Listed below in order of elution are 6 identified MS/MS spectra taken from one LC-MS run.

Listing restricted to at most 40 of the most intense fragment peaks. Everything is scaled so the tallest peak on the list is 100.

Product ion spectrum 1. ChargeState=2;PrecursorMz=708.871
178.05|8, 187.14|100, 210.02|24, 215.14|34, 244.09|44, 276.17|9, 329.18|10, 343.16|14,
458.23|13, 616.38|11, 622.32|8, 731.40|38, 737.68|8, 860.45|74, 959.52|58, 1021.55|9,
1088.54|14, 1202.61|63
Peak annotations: 187.14 (a2), 215.14 (b2), 244.09 (int NE), 276.17 (y2), 329.18 (b3), 343.16 (int NEV), 458.23 (b4), 616.38 (y5), 731.40 (y6), 860.45 (y7), 959.52 (y8), 1088.54 (y9), 1202.61 (y10)
Putative IDs:
* TINEVEN(+0.98)QVLTR, probable
* TINEVENQ(+0.98)VLTR, unlikely
Calculated mass: 1415.7256 Da; Protein: Alpha-actinin-3 (Actn3, O88990)

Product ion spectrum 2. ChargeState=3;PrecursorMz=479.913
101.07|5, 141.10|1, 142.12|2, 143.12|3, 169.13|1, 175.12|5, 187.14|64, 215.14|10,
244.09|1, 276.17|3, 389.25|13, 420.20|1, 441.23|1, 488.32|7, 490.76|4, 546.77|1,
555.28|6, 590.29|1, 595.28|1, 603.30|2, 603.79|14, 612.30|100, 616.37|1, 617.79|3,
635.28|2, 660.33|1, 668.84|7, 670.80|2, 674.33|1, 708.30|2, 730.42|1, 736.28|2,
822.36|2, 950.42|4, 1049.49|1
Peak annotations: 101.07 (immonium Q), 175.12 (y1), 187.14 (a2), 215.14 (b2), 244.09 (int NE), 276.17 (y2), 389.25 (y3), 441.23 (y7²⁺), 488.32 (y4), 490.76 (y8²⁺), 546.77 (y9-NH3²⁺), 555.28 (y9²⁺), 603.30 (y10-H2O²⁺), 603.79 (y10-NH3²⁺), 612.30 (y10²⁺), 616.37 (y5), 660.33 (y11-NH3²⁺), 668.84 (y11²⁺), 730.42 (y6), 822.36 (b7), 950.42 (b8), 1049.49 (b9)
Putative IDs:
* TINEVENQVLTR and a sodium ion in place of a proton (+21.982 Da), position not fixed by the fragments, probable
Protein: Alpha-actinin-3 (Actn3, O88990)

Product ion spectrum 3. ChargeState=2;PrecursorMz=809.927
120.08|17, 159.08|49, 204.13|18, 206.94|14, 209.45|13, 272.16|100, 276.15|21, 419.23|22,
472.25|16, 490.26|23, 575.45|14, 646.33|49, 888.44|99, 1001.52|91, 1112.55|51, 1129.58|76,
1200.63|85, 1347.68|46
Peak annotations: 120.08 (immonium F), 159.08 (b2), 272.16 (b3), 276.15 (y2), 419.23 (b4), 472.25 (b5-H2O), 490.26 (b5), 646.33 (y6), 888.44 (y8), 1001.52 (y9), 1112.55 (y10-NH3), 1129.58 (y10), 1200.63 (y11), 1347.68 (y12)
Putative IDs:
* SALFAQLNQGEAIT(+27.99)K, probable
Calculated mass: 1617.8362 Da; Protein: Adenylyl cyclase-associated protein 2 (Cap2, Q9CYT6)

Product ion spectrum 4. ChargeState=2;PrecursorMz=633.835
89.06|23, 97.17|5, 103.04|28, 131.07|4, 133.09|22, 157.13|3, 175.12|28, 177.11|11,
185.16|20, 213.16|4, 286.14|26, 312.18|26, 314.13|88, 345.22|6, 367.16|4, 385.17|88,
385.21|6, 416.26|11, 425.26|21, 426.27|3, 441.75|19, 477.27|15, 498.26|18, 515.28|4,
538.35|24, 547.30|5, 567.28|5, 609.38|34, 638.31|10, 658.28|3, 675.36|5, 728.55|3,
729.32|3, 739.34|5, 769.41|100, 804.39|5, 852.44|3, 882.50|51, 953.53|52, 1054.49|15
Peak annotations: 175.12 (y1), 286.14 (a3), 312.18 (y2), 314.13 (b3), 367.16 (b4-H2O), 385.17 (b4), 385.21 (y6²⁺), 425.26 (y3), 441.75 (y7²⁺), 477.27 (y8²⁺), 498.26 (b5), 538.35 (y4), 609.38 (y5), 658.28 (b6), 729.32 (b7), 769.41 (y6), 882.50 (y7), 953.53 (y8)
Putative IDs:
* (+27.99)-DGLALC(+57.02)ALIHR, probable
Calculated mass: 1265.6550 Da; Protein: Alpha-actinin-3 (Actn3, O88990)

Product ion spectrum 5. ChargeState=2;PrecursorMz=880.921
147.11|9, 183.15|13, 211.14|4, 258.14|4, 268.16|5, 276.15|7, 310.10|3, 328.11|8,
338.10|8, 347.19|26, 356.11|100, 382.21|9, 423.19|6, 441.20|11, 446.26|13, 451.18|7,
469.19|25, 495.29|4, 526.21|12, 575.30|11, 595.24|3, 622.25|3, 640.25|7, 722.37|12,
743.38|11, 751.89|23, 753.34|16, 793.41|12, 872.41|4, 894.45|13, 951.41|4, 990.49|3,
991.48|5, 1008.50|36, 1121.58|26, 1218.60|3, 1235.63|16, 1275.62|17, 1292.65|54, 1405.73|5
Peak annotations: 147.11 (y1), 183.15 (int PI-CO), 211.14 (int PI), 258.14 (y2-H2O), 268.16 (int PIG), 276.15 (y2), 328.11 (a3), 338.10 (b3-H2O), 347.19 (y3), 356.11 (b3), 382.21 (int PIGN), 441.20 (a4), 446.26 (y4), 451.18 (b4-H2O), 469.19 (b4), 495.29 (int PIGNL), 526.21 (b5), 575.30 (y5), 622.25 (b6-H2O), 640.25 (b6), 722.37 (y6), 743.38 (y14-NH3²⁺), 751.89 (y14²⁺), 753.34 (b7), 793.41 (y7), 872.41 (precursor-NH3²⁺), 894.45 (y8), 990.49 (y9-H2O), 991.48 (y9-NH3), 1008.50 (y9), 1121.58 (y10), 1218.60 (y11-NH3), 1235.63 (y11), 1275.62 (y12-NH3), 1292.65 (y12), 1405.73 (y13)
Putative IDs:
* (+27.99)-DDPIGNLNTAFEVAEK, probable
Calculated mass: 1759.8265 Da; Protein: Alpha-actinin-3 (Actn3, O88990)

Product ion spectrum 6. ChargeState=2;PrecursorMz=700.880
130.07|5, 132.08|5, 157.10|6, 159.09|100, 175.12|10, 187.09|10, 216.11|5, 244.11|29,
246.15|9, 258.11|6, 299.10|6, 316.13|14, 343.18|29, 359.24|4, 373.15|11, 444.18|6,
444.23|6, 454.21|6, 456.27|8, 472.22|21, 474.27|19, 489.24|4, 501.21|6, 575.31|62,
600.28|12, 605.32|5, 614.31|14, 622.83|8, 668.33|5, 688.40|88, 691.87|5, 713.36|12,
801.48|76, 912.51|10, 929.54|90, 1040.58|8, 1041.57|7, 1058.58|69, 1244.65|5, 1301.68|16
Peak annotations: 157.10 (b2), 159.09 (immonium W), 175.12 (y1), 216.11 (int GW-CO), 244.11 (int GW), 246.15 (y2), 258.11 (int EQ), 316.13 (int WE), 343.18 (b3), 359.24 (y3), 373.15 (int GWE), 444.18 (int WEQ), 454.21 (b4-H2O), 456.27 (y8-H2O²⁺), 472.22 (b4), 474.27 (y4), 501.21 (int GWEQ), 575.31 (y5), 600.28 (b5), 614.31 (y10-NH3²⁺), 622.83 (y10²⁺), 688.40 (y6), 691.87 (precursor-H2O²⁺), 713.36 (b6), 801.48 (y7), 912.51 (y8-NH3), 929.54 (y8), 1040.58 (y9-H2O), 1041.57 (y9-NH3), 1058.58 (y9), 1244.65 (y10), 1301.68 (y11)
Putative IDs:
* VGWEQLLTS(+27.99)IAR, probable
Calculated mass: 1399.7460 Da; Protein: Alpha-actinin-3 (Actn3, O88990)

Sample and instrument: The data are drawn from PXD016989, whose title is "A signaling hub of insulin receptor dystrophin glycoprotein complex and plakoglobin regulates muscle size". Species: Mus musculus. Sample details: extract: anion exchange (Resource Q) protein complex fraction, SDS-PAGE lane in-gel digest. For digestion, trypsin was used. Spectra from Q Exactive, fragmentation method HCD.